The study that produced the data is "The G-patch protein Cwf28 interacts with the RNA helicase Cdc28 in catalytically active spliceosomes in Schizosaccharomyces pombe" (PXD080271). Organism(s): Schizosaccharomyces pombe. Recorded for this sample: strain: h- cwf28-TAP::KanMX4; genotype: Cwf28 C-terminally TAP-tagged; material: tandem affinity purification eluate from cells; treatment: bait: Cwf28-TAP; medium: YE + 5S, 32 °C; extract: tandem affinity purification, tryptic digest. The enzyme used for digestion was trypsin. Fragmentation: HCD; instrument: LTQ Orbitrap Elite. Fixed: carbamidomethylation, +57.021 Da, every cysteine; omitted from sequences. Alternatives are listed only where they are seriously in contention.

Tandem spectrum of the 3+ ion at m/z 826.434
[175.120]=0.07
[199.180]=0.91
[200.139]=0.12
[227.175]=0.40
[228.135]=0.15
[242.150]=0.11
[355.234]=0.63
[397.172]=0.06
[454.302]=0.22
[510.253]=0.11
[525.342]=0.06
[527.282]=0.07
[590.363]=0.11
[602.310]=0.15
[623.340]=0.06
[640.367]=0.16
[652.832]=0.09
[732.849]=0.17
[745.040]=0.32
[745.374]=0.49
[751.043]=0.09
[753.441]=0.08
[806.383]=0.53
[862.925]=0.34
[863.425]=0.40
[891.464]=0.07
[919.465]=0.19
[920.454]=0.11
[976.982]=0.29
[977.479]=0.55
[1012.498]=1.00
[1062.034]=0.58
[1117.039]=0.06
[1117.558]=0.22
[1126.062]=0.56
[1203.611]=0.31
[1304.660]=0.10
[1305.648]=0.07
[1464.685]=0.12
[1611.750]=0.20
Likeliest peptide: LIQVADLIFCTPSQWDSLSKR, probability 99%
PTMs: only the fixed ones
Explained intensity: 87%
Protein match: Pre-mRNA-splicing factor brr2 (brr2, Q9UT24)
Position in protein: 1456-1476
Protein's organism: Schizosaccharomyces pombe
Residues whose order the peaks leave open: P12-Q14, W15-D16, S17-K20
Peak annotations: y1 175.120, a2 199.180, int. QV-CO 200.139, b2 227.175, int. QV 228.135, int. IQ 242.150, b3 355.234, b4 454.302, b5 525.342, y5 590.363, y10^2+ 602.310, b6-NH3 623.340, b6 640.367, y11^2+ 652.832, y12^2+ 732.849, y19^3+ 751.043, y13^2+ 806.383, y14^2+ 862.925, y14^2+ M+1 863.425, y7 891.464, y15^2+ 919.465, y16^2+ 976.982, y16^2+ M+1 977.479, y17^2+ 1012.498, y18^2+ 1062.034, y19-NH3^2+ 1117.558, y19^2+ 1126.062, y10 1203.611, y11 1304.660, y12 1464.685, y13 1611.750